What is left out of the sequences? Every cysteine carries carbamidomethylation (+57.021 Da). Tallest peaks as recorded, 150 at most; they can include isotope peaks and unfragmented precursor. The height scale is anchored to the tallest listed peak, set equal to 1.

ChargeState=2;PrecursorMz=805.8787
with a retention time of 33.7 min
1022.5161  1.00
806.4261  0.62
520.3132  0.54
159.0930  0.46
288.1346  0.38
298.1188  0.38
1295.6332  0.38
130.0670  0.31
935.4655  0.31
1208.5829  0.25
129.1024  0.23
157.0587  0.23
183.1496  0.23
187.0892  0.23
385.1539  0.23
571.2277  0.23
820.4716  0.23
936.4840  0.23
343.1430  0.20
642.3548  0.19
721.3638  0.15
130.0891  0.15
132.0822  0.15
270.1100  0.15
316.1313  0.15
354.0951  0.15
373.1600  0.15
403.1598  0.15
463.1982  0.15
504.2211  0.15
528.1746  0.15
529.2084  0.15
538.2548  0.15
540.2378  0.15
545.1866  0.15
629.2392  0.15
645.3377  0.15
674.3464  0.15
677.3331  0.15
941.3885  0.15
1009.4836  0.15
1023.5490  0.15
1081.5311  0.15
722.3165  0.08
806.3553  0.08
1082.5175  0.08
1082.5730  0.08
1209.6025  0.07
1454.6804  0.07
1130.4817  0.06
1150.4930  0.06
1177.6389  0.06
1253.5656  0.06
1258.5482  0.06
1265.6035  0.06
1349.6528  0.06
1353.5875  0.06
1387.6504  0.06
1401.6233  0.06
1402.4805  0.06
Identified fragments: 520.3132 y4, 820.4716 y7, 935.4655 y8, 1022.5161 y9, 1208.5829 y10, 1295.6332 y11, 316.1313 b2, 403.1598 b3, 129.1024 y1-H2O, 298.1188 b2-H2O, 385.1539 b3-H2O, 571.2277 b4-H2O, 288.1346 a2, 159.0930 immonium W
Call: EWSWSDVSNPIYK (confidence 0.99)
Mods: none
Calculated mass: 1609.7413 Da
Precursor mass error: +1.0 ppm
Backbone bonds with an ion: 6 of 12
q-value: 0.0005
Taxon: Cicer arietinum
Neutral mass: 1609.743 Da
Residues whose order the peaks leave open: E1-W2, V7-N9, P10-K13

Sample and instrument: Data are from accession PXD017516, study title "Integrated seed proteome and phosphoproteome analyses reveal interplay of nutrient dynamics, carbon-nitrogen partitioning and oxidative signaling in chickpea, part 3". Organism of origin: Cicer arietinum. Phenol extraction with methanolic ammonium acetate precipitation, TFE-based in-solution trypsin digestion, TiO2 phosphopeptide enrichment; LC-MS/MS on TripleTOF 6600. Protein cleavage by trypsin. MS/MS acquired on TripleTOF 6600.